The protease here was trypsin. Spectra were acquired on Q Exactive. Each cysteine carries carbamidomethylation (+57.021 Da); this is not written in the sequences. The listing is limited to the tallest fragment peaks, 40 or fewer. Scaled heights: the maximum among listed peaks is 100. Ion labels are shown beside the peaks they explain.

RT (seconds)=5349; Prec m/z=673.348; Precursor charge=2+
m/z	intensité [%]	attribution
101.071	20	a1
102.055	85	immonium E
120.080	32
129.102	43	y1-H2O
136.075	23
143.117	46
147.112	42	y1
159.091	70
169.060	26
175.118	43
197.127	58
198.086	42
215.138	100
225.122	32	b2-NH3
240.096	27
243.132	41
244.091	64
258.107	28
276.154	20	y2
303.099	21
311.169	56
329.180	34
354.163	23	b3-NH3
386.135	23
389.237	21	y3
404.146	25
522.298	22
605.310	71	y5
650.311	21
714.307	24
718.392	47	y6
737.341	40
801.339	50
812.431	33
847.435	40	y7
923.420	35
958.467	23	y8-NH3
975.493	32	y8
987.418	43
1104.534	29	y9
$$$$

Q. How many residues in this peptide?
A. Its length is 11 residues.

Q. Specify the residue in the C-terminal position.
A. Lysine, symbol K.

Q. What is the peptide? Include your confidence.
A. QLEQEISELEK 0.99

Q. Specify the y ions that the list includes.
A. y1, y2, y3, y5, y6, y7, y8 and y9.